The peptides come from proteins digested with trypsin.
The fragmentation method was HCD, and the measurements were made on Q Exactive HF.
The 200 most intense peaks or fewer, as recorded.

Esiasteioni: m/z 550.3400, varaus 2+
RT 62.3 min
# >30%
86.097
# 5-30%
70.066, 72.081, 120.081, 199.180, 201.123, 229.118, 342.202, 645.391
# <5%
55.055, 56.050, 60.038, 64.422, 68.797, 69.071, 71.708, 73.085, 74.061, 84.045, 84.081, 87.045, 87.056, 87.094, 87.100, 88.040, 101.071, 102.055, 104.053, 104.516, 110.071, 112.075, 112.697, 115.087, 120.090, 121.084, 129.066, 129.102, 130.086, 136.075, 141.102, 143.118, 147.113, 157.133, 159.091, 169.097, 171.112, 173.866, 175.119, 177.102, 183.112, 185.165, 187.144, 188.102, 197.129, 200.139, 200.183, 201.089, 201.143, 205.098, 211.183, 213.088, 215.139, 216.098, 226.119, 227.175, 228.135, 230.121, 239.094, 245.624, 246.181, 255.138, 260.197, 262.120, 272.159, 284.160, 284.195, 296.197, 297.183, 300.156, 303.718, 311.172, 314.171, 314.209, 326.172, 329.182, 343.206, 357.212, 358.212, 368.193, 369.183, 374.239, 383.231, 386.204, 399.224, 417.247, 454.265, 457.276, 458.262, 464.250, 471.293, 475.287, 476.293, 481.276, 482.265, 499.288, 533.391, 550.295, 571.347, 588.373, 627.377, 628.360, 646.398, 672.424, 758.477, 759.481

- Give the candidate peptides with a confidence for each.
  IDILGLTNLK
Reliability: 99%

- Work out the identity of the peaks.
  147.113 y1
260.197 y2
374.239 y3
475.287 y4
588.373 y5
645.391 y6
758.477 y7
229.118 b2
342.202 b3
129.102 y1-H2O
130.086 y1-NH3
357.212 y3-NH3
457.276 y4-H2O
458.262 y4-NH3
571.347 y5-NH3
627.377 y6-H2O
628.360 y6-NH3
201.123 a2
314.209 a3
143.118 internal LG-CO
171.112 internal LG
187.144 internal LT-CO
188.102 internal TN-CO
197.129 internal LT-H2O
199.180 internal IL-CO
200.139 internal NL-CO
215.139 internal LT
216.098 internal TN
227.175 internal IL
228.135 internal NL
272.159 internal GLT
284.195 internal ILG
311.172 internal LTN-H2O
329.182 internal LTN
386.204 internal GLTN
399.224 internal DILG
74.061 imm T
84.081 imm K-NH3
86.097 imm L/I
87.056 imm N
88.040 imm D
200.183 internal IL-CO iso1
230.121 b2 iso1
343.206 b3 iso1
476.293 y4 iso1
646.398 y6 iso1
759.481 y7 iso1

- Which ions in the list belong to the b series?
  b2 and b3.

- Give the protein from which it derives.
  DNA polymerase III subunit alpha (dnaE, A0A3F3GZK1), residues 542 to 551 (shared; other genes: 1).

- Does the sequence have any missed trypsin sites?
  No missed sites.